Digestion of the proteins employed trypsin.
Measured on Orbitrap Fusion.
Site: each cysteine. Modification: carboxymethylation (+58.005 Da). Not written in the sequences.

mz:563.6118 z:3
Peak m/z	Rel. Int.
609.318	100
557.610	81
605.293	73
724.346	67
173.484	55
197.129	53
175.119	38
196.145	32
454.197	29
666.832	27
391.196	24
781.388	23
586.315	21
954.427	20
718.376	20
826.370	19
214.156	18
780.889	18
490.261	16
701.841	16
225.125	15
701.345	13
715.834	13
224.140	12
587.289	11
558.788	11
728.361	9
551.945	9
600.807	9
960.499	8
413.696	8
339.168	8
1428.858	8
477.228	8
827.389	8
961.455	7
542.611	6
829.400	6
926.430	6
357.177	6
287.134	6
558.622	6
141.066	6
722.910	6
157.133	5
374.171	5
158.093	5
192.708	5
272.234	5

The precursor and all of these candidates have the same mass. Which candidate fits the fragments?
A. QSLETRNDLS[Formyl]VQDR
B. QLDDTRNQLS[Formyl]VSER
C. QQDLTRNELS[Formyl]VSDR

B

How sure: highly likely, 90%
Fragment matches:
ion	m/z
y1-NH3	158.093
y1	175.119
a2	214.156
b2-H2O	224.140
b2-NH3	225.125
y2-NH3	287.134
b3-H2O	339.168
b3	357.177
y3-NH3	374.171
y3	391.196
b4-H2O	454.197
b8-H2O++	477.228
y4	490.261
precursor-H2O+++	557.610
y9++	558.788
y10-NH3++	600.807
y5	605.293
y10++	609.318
y11++	666.832
y6-NH3	701.345
y12-NH3++	715.834
y6	718.376
y12++	724.346
y13++	780.889
y13++ iso1	781.388
b7-NH3	826.370
y7-NH3	829.400
b8-NH3	954.427